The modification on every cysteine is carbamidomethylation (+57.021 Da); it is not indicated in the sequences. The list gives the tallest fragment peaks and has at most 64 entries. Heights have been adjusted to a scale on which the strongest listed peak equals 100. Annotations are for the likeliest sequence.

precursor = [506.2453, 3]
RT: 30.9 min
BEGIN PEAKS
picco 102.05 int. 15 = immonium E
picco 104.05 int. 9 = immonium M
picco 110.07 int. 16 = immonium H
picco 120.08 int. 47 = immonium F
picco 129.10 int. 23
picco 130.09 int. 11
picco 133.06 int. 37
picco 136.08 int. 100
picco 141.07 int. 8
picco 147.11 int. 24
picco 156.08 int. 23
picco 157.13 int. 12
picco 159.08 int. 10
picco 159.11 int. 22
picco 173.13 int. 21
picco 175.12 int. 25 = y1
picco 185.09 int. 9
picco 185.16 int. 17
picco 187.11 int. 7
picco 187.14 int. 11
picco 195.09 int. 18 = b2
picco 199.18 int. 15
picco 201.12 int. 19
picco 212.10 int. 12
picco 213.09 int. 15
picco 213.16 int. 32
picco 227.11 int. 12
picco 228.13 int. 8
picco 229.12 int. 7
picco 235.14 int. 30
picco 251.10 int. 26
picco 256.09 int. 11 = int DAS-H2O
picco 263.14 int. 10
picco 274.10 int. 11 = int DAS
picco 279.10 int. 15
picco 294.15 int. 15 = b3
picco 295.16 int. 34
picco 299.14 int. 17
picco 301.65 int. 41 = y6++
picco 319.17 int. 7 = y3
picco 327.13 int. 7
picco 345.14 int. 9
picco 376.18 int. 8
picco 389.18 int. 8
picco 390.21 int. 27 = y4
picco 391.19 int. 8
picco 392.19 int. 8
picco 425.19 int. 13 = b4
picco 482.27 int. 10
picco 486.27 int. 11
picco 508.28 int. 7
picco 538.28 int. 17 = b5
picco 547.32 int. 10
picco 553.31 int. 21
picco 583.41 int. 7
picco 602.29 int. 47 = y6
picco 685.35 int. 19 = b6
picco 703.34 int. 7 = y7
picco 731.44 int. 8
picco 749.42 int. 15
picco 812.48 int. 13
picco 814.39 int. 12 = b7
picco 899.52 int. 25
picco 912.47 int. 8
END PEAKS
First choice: GHVMLFETPDASGR
Match confidence: 99%
Modified residues: none | Mass error: +0.0 ppm | Explained intensity: 32% | Bond coverage: 10 of 13 | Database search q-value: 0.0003 | Protein match: NAD-dependent epimerase/dehydratase domain-containing protein (At2g02400, A0A654ERB4) | Location: 231-244 | Taxon: Arabidopsis thaliana | Neutral mass: 1515.714 Da | Stretches of unproven order: G1-H2, P9-D10, S12-G13

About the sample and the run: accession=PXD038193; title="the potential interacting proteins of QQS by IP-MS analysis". Origin (species): Arabidopsis thaliana. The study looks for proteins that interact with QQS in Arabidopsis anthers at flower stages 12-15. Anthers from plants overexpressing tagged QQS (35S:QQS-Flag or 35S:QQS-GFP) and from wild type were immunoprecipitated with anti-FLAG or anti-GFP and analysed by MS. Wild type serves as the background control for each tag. Conditions of this sample: material: anthers; time: flower stage 12-15; genotype: QQS overexpression (35S:QQS-Flag); extract: anti-FLAG immunoprecipitation. Proteins were proteolysed with trypsin. MS/MS on LTQ, fragmentation by HCD.